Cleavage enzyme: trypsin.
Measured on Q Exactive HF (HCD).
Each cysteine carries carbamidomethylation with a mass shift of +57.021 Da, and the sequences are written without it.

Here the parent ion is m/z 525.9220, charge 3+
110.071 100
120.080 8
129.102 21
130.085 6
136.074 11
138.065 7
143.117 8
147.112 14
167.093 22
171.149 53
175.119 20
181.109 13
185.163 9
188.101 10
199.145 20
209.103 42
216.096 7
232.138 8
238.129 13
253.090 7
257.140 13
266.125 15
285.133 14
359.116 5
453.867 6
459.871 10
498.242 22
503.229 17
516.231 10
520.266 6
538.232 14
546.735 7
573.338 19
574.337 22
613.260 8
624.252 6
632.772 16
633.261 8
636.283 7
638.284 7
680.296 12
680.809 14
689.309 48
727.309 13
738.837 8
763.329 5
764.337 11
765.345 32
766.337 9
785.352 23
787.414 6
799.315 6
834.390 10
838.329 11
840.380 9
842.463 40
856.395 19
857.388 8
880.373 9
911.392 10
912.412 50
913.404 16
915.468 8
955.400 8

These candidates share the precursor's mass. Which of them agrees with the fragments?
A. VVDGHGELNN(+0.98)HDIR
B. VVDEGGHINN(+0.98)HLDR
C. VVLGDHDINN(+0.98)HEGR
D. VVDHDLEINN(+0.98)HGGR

C, that is, VVLGDHDINN(+0.98)HEGR. Ion matches (b and y): 4 for A, 4 for B, 11 for C and 5 for D.

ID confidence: 0.95
Other candidates: VVLGDHDIN(+0.98)NHEGR [0.05]
Annotated peaks, taking the likeliest candidate: 175.119 y1, 232.138 y2, 498.242 y4, 613.260 y5, 727.309 y6, 840.380 y7, 546.735 y9++, 632.772 y11++, 689.309 y12++, 459.871 y12+++, 738.837 y13++, 199.145 b2, 538.232 y9-NH3++, 624.252 y11-NH3++, 680.296 y12-H2O++, 680.809 y12-NH3++, 171.149 a2, 110.071 imm(H)